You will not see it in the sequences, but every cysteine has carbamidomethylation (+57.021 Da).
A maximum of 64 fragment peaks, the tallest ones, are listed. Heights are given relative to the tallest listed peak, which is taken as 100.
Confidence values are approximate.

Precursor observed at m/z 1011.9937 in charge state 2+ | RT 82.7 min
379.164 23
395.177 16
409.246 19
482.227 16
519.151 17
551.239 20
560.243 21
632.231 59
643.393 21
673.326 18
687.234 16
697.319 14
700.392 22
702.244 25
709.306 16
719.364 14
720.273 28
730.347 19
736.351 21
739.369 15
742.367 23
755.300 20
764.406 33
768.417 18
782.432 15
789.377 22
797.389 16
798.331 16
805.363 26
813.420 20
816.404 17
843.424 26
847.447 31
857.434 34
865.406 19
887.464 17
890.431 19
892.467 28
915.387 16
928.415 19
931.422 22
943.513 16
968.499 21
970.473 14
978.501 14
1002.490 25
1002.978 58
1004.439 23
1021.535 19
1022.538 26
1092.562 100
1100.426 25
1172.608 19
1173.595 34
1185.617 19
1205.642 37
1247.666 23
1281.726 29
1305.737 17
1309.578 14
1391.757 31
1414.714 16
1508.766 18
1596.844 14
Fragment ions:
mz,ion
519.151,b4
632.231,b5
702.244,b6-NH3
931.422,b8
1002.978,p-H2O(2+)
1021.535,y9
1092.562,y10
1205.642,y11
1391.757,y13
Leading candidate: DENCLSVIAQQLFDSVGK
Estimated confidence: probable, 90%
Chemical formula: C86H139N23O31S; Mass error: +0.0 ppm; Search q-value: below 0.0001; Measured neutral mass: 2021.973 Da; Residues the ladder does not order: D1-C4, S6-V7, Q10-K18

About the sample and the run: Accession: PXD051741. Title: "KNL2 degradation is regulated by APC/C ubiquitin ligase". The sample analysed here came from Arabidopsis thaliana. Digestion of the proteins employed trypsin. The spectra were recorded on maXis.